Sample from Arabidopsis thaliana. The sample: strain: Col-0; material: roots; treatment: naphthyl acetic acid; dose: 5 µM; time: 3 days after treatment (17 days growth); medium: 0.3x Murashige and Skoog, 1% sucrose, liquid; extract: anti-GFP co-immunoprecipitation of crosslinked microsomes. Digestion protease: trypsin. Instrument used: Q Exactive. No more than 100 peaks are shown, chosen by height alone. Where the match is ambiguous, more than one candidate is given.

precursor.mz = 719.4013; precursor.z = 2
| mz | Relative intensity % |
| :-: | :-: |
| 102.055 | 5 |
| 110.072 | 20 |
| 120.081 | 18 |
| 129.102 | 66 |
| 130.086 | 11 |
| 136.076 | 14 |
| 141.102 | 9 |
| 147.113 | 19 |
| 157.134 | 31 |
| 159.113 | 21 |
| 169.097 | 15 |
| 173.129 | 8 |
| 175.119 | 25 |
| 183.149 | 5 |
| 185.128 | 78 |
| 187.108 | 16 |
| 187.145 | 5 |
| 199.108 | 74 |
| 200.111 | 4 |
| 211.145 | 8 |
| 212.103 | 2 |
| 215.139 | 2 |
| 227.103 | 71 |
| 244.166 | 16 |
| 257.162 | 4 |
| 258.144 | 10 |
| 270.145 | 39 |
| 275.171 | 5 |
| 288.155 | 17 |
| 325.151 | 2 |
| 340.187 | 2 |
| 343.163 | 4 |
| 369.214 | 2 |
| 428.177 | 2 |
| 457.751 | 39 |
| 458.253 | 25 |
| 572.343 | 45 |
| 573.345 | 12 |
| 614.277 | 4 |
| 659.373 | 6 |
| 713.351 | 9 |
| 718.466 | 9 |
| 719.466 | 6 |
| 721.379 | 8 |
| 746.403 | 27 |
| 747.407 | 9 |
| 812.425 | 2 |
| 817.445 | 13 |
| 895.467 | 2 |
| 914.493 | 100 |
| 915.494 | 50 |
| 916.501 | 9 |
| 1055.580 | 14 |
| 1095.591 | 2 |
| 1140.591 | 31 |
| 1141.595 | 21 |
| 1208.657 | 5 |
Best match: LALPEPASSPTVQK
Estimated probability: 0.99
Mods: none | Theoretical neutral mass: 1436.7875 Da | Error: +0.4 ppm | Share of listed intensity explained: 75% | Backbone bonds with an ion: 9 of 13
Labelled peaks:
147.11  y1
275.17  y2
572.34  y5
659.37  y6
746.40  y7
817.45  y8
914.49  y9
457.75  y9^2+
1140.59  y11
185.13  b2
129.10  y1-18
130.09  y1-17
257.16  y2-18
258.14  y2-17
157.13  a2
141.10  internal PA-28
169.10  internal PA
183.15  internal LP-28
199.11  internal PT
211.15  internal LP
227.10  internal PE
340.19  internal LPE
343.16  internal PASS
102.06  imm E
200.11  internal PT M+1
458.25  y9^2+ M+1
573.35  y5 M+1
747.41  y7 M+1
915.49  y9 M+1
916.50  y9 M+2
1141.60  y11 M+1